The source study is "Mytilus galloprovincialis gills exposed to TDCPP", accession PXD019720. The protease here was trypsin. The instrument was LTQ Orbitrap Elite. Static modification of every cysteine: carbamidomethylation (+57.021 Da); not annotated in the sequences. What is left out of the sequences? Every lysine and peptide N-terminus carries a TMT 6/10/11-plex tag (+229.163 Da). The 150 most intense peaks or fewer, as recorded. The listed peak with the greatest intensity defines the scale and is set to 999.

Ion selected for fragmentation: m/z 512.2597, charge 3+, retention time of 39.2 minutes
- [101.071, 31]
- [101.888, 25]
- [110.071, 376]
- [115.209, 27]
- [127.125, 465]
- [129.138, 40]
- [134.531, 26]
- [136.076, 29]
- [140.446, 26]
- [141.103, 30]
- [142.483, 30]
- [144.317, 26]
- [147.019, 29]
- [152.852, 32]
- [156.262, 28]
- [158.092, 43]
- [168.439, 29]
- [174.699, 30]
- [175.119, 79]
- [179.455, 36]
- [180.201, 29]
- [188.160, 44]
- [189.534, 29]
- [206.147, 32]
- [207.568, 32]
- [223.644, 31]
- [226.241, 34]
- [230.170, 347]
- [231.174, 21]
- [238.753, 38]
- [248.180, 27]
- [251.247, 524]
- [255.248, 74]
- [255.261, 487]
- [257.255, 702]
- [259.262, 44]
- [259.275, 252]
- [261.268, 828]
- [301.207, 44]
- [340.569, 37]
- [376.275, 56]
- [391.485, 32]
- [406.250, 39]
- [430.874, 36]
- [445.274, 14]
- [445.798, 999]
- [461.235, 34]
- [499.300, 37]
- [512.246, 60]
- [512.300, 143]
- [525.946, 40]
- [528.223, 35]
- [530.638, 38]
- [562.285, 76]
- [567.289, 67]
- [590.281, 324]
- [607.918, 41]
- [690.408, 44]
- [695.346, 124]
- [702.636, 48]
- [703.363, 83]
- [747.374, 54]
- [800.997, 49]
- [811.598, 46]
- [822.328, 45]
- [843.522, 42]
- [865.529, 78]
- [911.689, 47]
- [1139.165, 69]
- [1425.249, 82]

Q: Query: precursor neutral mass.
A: 1533.757 Da; that is (m/z − 1.00728) times 3.

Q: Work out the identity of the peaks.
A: 175.119 y1 +R, 567.289 y4 +TQY, 695.346 y5 +Q, 301.207 b1 +A, 461.235 b2 +C, 590.281 b3 +E, 703.363 b4 +I, 158.092 y1-NH3, 562.285 a3, 101.071 imm. Q, 110.071 imm. H, 136.076 imm. Y, 230.170 intact tag, 127.125 reporter ion, 129.138 reporter ion, 231.174 intact tag 13C

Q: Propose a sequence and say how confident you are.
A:
  ACEIHQTQYR [99%]

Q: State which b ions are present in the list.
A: b1, b2, b3 and b4.

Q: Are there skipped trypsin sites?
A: No, none.

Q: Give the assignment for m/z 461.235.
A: That's b2 at m/z 461.235, in other words the first 2 residues (AC), charge 1+.